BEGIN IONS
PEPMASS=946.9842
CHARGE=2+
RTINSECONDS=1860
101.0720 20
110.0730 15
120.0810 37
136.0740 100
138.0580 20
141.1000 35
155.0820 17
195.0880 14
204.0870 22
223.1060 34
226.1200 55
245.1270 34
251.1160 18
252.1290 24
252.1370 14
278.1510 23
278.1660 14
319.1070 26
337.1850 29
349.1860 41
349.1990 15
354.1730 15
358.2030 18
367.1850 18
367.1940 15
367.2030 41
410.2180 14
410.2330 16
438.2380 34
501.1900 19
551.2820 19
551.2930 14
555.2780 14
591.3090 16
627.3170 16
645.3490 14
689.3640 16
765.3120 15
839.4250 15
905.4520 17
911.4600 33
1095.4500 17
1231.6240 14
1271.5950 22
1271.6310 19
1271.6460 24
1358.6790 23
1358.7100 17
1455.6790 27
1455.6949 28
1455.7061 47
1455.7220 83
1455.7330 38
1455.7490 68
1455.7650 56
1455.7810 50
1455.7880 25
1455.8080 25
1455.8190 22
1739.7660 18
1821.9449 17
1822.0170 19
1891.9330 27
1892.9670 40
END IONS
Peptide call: APPTAPSPFLFSETTAMK
Conf.: highly likely, 90%
Modified residues: none
Chemical formula: C87H133N19O26S
Calculated mass: 1891.9390 Da
Precursor mass error: +7.8 ppm
Explained intensity: 27%
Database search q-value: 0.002
From protein: Tumor necrosis factor alpha-induced protein 3 (TNFAIP3, P21580)
Residues: 460-477
Neutral mass: 1891.954 Da
Order not shown by the fragments: P2-T4, P8-E13, M17-K18
What each peak is:
Imm-F: 120.0810
a2: 141.1000
y2: 278.1510
y3: 349.1860
b4: 367.1940
a5: 410.2330
b5: 438.2380
y5: 551.2820
y11-H2O^2: 627.3170
int. PSPFLF: 689.3640
y17^2: 911.4600
y11: 1271.6310
y12: 1358.6790
y13: 1455.7220
y17: 1821.9449
prec: 1892.9670

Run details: Sample species: Homo sapiens. Sample conditions: run type: fraction series; strain: IHW09075; material: HLA-homozygous B lymphoblastoid cells; medium: RPMI with 15% fetal bovine serum and sodium pyruvate; extract: HLA-DQ-bound peptides (SPVL3 antibody affinity eluate); fraction: RP-HPLC fraction 24. Proteolytic digestion was not part of the sample preparation. MS/MS acquired on TripleTOF 5600.